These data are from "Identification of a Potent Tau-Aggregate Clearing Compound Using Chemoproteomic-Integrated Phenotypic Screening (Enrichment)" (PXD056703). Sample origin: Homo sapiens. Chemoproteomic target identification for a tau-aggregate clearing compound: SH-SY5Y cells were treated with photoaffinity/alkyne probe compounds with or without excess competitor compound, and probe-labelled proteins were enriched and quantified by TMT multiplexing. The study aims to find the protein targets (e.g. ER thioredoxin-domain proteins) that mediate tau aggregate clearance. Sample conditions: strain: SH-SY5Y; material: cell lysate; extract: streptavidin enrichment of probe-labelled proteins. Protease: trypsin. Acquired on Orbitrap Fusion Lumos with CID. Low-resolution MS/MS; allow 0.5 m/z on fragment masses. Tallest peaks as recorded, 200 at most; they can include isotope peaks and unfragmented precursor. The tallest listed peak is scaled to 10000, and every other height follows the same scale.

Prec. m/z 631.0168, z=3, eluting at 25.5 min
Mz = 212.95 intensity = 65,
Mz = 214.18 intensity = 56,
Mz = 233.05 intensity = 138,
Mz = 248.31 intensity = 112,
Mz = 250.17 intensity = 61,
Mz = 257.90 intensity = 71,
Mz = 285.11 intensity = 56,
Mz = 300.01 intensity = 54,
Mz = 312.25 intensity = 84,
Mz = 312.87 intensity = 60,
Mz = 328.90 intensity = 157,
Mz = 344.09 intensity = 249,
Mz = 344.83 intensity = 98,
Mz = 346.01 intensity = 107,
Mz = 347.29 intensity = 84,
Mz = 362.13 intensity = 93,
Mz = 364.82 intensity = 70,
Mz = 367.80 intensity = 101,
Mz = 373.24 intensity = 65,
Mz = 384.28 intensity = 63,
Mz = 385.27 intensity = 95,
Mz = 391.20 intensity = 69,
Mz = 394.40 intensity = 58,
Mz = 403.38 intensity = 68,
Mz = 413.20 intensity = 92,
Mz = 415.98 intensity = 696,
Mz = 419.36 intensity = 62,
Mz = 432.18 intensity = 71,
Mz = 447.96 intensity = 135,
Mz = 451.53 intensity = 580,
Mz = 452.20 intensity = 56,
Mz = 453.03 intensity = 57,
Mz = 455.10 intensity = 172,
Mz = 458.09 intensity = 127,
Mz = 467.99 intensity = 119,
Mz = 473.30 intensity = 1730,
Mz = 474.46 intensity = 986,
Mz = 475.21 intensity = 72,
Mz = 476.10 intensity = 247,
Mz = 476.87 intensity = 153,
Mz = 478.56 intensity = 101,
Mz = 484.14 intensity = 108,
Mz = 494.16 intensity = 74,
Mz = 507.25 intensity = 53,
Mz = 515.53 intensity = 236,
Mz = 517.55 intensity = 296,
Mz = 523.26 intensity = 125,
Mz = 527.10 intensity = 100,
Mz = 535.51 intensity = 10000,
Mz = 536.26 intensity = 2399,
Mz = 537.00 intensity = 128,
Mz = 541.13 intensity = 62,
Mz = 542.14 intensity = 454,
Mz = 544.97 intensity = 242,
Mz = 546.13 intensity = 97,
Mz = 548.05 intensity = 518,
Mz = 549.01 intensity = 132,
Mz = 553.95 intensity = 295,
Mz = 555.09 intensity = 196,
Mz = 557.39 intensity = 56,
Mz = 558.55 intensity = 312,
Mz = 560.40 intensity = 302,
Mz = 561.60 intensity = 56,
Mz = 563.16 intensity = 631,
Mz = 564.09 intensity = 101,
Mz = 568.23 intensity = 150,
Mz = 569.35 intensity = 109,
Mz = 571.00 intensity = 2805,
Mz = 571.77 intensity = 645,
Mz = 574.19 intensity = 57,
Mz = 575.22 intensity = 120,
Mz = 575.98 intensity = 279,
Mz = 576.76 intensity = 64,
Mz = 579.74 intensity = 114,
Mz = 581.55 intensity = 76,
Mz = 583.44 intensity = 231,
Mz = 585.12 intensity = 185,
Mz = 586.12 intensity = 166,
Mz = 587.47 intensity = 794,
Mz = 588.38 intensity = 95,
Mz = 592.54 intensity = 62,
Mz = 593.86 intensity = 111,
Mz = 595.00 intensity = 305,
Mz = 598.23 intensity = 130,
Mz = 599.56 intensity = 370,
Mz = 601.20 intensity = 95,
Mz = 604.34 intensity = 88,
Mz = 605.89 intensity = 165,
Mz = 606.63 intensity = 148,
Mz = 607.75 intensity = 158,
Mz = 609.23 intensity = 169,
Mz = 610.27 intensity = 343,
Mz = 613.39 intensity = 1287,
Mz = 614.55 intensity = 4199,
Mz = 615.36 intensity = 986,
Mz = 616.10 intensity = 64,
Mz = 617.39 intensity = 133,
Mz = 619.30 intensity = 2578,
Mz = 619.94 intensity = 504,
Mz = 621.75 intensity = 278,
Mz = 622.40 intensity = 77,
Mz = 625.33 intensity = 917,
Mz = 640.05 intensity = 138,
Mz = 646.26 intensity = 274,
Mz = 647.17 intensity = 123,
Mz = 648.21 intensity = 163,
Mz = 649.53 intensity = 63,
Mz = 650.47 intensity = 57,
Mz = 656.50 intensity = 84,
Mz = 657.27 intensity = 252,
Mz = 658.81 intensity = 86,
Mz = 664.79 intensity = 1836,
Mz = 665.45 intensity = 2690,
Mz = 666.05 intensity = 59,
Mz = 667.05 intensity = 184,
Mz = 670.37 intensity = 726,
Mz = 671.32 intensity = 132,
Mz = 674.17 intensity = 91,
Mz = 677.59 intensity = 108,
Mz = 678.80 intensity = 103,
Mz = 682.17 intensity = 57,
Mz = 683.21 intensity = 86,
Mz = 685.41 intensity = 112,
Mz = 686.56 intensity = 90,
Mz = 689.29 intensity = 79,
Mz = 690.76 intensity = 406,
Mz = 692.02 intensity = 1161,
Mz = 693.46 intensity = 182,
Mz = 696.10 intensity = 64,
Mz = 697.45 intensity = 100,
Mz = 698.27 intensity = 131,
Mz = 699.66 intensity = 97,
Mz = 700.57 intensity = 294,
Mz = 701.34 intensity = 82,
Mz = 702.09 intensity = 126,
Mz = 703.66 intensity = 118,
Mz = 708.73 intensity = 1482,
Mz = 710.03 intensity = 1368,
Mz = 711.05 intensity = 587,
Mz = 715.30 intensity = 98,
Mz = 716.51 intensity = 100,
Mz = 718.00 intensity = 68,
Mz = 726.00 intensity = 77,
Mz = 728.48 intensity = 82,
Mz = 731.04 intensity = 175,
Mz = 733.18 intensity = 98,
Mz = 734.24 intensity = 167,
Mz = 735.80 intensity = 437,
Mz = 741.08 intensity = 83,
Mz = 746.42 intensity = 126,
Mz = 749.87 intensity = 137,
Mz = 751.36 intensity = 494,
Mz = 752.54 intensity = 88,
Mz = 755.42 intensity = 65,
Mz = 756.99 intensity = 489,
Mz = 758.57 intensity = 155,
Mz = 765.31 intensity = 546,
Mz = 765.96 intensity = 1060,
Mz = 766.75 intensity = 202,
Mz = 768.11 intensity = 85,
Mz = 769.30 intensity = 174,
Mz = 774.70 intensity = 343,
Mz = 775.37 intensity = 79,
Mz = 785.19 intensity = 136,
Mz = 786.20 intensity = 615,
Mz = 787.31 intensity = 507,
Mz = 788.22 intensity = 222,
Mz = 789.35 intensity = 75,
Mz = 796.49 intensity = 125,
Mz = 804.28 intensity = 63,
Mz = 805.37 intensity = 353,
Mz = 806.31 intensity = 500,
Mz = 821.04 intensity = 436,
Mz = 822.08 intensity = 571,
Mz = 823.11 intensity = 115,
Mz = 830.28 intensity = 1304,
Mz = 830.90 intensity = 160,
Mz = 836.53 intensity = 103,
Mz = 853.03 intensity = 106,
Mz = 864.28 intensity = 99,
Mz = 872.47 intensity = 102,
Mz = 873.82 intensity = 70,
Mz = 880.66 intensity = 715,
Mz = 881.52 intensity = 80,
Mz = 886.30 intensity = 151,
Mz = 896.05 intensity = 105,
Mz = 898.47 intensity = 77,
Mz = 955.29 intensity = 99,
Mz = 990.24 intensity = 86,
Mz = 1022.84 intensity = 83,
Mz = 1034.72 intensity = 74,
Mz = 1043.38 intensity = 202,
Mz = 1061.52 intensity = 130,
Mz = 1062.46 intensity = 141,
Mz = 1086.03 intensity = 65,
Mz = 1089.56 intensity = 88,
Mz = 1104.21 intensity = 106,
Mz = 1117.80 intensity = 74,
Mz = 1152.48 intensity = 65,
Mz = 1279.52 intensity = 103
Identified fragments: 473.30 y2, 535.51 y6^2, 571.00 y7^2, 614.55 y8^2, 664.79 y9^2, 708.73 y10^2, 830.28 y12^2, 880.66 y13^2, 476.10 b4, 563.16 b5, 751.36 b7, 710.03 b12^2, 344.09 b3-18, 646.26 b6-18, 1043.38 b11-18, 625.33 precursor-18^3, 564.09 b5+i, 647.17 b6-18+i, 752.54 b7+i
Candidates: {"MTENSTSAPAAK[TMT6plex]PK[TMT6plex]": "firm"}
Mods: a TMT 6/10/11-plex tag on K12 and a TMT 6/10/11-plex tag on K14
Formula: C75[13C]8H141N19[15N]2O26S
Theoretical neutral mass: 1890.0286 Da
Intensity explained: 41%
Cleavages seen: 8 of 13
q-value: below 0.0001
Species: Homo sapiens
Precursor neutral mass: 1890.029 Da